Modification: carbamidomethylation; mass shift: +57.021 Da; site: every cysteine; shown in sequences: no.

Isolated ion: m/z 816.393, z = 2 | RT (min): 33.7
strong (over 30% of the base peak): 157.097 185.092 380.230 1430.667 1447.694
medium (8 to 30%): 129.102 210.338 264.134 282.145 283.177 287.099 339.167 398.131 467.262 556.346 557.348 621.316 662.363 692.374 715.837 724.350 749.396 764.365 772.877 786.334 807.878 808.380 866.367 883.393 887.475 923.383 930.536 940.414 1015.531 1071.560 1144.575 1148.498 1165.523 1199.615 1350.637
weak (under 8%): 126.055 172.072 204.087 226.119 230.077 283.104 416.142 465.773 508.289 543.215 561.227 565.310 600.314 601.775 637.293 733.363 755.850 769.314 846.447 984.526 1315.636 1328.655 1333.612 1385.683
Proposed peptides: {"SPPGKPQGPPQQEGNN": "firm, 99%"}
Chemical formula: C68H106N22O25
Intensity explained: 80%
Cleavages seen: 12 of 15
Interpreted peaks: 561.227 (y5); 786.334 (y7); 883.393 (y8); 940.414 (y9); 1165.523 (y11); 1350.637 (y13); 1447.694 (y14); 724.350 (y14 2+); 772.877 (y15 2+); 185.092 (b2); 282.145 (b3); 339.167 (b4); 467.262 (b5); 692.374 (b7); 749.396 (b8); 846.447 (b9); 1071.560 (b11); 1199.615 (b12); 600.314 (b12 2+); 1328.655 (b13); 1385.683 (b14); 230.077 (y2-NH3); 287.099 (y3-NH3); 416.142 (y4-NH3); 543.215 (y5-H2O); 769.314 (y7-NH3); 866.367 (y8-NH3); 923.383 (y9-NH3); 1148.498 (y11-NH3); 1333.612 (y13-NH3); 1430.667 (y14-NH3); 715.837 (y14-NH3 2+); 764.365 (y15-NH3 2+); 264.134 (b3-H2O); 157.097 (a2); 807.878 (p-NH3 2+); 172.072 (internal-GN); 226.119 (internal-PQ); 283.177 (internal-PGK); 380.230 (internal-PPGK); 508.289 (internal-PGKPQ); 565.310 (internal-PGKPQG); 637.293 (internal-PPQQEG); 808.380 (p-NH3 2+ isotope)

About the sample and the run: Species of origin: Homo sapiens. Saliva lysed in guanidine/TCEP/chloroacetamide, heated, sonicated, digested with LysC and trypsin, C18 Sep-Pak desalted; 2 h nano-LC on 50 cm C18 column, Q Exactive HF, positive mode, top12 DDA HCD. The sample: material: stimulated saliva; extract: LysC and trypsin digest; method: nano-LC C18 reversed phase, Q Exactive HF, top12 DDA HCD. The fragmentation method was HCD.